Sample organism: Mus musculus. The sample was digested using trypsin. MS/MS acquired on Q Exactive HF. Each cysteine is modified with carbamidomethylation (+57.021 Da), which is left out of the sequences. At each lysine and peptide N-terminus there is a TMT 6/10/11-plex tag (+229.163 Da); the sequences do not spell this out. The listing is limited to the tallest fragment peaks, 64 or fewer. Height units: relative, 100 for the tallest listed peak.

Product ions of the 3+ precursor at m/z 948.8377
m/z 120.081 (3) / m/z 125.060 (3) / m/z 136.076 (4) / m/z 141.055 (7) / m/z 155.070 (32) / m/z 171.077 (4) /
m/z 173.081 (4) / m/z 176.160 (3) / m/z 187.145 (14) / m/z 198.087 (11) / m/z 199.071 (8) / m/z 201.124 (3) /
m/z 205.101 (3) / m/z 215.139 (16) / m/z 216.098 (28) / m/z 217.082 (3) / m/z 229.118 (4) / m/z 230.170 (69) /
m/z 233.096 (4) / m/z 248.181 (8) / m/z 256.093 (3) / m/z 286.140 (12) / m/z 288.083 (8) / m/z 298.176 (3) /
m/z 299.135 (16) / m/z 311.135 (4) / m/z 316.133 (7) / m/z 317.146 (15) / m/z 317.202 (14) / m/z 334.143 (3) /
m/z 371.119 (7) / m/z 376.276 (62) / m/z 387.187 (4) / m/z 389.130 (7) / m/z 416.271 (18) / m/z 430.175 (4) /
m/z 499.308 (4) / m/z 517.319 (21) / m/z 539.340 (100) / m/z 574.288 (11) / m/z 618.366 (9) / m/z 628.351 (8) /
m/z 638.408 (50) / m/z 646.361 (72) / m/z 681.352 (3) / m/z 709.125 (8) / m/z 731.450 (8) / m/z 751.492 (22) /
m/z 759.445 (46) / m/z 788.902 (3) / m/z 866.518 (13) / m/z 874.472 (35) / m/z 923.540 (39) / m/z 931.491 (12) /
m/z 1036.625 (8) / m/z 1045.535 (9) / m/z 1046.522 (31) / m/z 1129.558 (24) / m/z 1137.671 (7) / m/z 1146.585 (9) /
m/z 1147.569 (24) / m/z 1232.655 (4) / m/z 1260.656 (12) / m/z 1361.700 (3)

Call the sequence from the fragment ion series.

Precursor neutral mass is 2843.491 Da (m/z 948.8377, charge state 3+).

y series, read from the C-terminus, beginning at water plus a proton (19.018):
y1 376.276: +357.258 = K(+229.16)
y2 539.340: +163.064 = Y
y3 638.408: +99.068 = V
y4 751.492: +113.084 = L/I
y5 866.518: +115.026 = D
y6 923.540: +57.022 = G
y7 1036.625: +113.085 = L/I
y8 1137.671: +101.046 = T
The gap from the last y ion to the whole peptide (MH+) is 1706.83, which corresponds to a gap (residues unknown)

The b series goes from the N-terminus, and its starting value is a proton (1.007):
b1 317.202: +316.195 = S with the terminal +229.16
b2 416.271: +99.069 = V
b3 517.319: +101.048 = T
b4 646.361: +129.042 = E
b5 759.445: +113.084 = L/I
b6 874.472: +115.027 = possibly D
b7 931.491: +57.019 = G
b8 1046.522: +115.031 = D
b9 1147.569: +101.047 = T
b10 1260.656: +113.087 = L/I
b11 1361.700: +101.044 = T

b 1361.700 plus y 1137.671 differs from the neutral mass plus two protons by 346.13 = a gap (residues unknown)

These singly charged ions give only part of the sequence: SVTEL[115.027 Da]GDTLT[346.13 Da]TLGDLVYK. L stands for leucine or isoleucine, which have the same mass.

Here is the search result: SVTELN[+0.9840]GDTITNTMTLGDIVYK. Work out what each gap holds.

Gap 115.027 -> N[+0.9840] (115.027)
Gap 346.13 -> NTM (346.131)
Whole peptide: calculated 2843.488 Da, measured 2843.491.

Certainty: secure
Fragment ions: {"imm. Y": 136.076, "internal-TI-CO": 187.145, "internal-TN-H2O": 198.087, "internal-DT-H2O": 199.071, "internal-VT": 201.124, "internal-TM-CO": 205.101, "internal-TI": 215.139, "internal-TN": 216.098, "internal-DT": 217.082, "internal-LN[+0.9840]": 229.118, "cleaved tag": 230.170, "internal-TM": 233.096, "internal-LN[+0.9840]G": 286.140, "internal-N[+0.9840]GD": 288.083, "internal-TNT-H2O": 299.135, "internal-TMT-H2O": 316.133, "internal-TNT": 317.146, "b1": 317.202, "internal-TMT": 334.143, "y1": 376.276, "internal-GDTI": 387.187, "internal-N[+0.9840]GDT": 389.130, "b2": 416.271, "b3-H2O": 499.308, "b3": 517.319, "y2": 539.340, "a4": 618.366, "b4-H2O": 628.351, "y3": 638.408, "b4": 646.361, "a5": 731.450, "y4": 751.492, "b5": 759.445, "y5": 866.518, "b6": 874.472, "y6": 923.540, "b7": 931.491, "y7": 1036.625, "b8": 1046.522, "b9-H2O": 1129.558, "y8": 1137.671, "b9": 1147.569, "a10": 1232.655, "b10": 1260.656, "b11": 1361.700}